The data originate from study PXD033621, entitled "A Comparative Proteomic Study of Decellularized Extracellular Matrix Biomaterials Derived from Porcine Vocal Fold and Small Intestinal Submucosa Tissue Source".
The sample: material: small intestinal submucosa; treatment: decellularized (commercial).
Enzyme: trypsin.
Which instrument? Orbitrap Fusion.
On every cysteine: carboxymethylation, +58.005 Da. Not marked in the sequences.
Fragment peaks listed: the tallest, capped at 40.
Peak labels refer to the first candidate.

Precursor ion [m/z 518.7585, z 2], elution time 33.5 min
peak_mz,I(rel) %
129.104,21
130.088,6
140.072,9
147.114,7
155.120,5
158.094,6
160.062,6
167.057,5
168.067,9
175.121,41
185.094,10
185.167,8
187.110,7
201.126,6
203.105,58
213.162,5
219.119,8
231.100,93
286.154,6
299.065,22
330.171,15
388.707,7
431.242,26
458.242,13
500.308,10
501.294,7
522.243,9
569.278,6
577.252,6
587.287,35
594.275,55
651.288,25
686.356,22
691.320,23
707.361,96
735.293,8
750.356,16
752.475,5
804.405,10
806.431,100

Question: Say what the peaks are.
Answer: y7 at 806.431, y6 at 707.361, b2 at 231.100, a2 at 203.105, y5 at 594.275, y1 at 175.121, y4 at 431.242, b3 at 330.171, internal-VL-CO at 185.167, y5-NH3 at 577.252, y1-NH3 at 158.094, y2-NH3 at 286.154, internal-VL at 213.162

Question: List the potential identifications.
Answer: TEVLM[+31.9898]GAQR
Match confidence: 90%

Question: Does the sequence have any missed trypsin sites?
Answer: No site was missed.